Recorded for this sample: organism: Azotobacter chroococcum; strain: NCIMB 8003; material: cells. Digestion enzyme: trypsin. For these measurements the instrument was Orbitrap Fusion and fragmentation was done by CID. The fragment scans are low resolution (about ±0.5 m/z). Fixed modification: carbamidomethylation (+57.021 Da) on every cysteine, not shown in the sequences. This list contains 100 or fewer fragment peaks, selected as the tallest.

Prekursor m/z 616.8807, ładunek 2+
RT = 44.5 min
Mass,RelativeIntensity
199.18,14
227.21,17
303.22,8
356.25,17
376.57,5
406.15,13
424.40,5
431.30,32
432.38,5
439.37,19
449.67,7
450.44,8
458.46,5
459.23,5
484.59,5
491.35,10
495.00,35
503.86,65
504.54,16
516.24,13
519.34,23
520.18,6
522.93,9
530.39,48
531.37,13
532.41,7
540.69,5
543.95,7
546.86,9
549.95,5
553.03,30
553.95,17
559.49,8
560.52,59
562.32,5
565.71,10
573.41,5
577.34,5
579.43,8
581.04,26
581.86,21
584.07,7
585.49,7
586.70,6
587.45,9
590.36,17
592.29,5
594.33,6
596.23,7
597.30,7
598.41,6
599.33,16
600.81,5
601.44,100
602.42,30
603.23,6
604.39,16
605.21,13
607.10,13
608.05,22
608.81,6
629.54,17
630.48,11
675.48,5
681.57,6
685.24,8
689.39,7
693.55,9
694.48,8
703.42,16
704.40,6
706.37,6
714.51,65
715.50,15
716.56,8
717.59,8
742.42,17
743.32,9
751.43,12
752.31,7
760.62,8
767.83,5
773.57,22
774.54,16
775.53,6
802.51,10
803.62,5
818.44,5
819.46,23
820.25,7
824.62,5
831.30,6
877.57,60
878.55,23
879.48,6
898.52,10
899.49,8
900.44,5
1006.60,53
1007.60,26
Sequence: ILEYLAVQKR
Confidence: almost certain
Chemical formula: C57H97N15O15 | Calculated mass: 1231.7289 Da | Precursor mass error: +14.6 ppm | Share of listed intensity explained: 53% | Bonds covered: 8 of 9 | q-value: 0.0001 | Neutral mass: 1231.747 Da | Residues whose order the peaks leave open: K9-R10
Annotation:
ion	m/z
y2	303.22
y3	431.30
y4	530.39
y5	601.44
y6	714.51
y7	877.57
y7^2+	439.37
y8	1006.60
y8^2+	503.86
y9^2+	560.52
b2	227.21
b3	356.25
b4	519.34
b6	703.42
b7	802.51
a2	199.18
a4	491.35
a5	604.39
a6	675.48
p-H2O^2+	608.05
y3 iso1	432.38
b4 iso1	520.18
y4 iso1	531.37
y5 iso1	602.42
b6 iso1	704.40
y6 iso1	715.50
b7 iso1	803.62
y7 iso1	878.55
y8 iso1	1007.60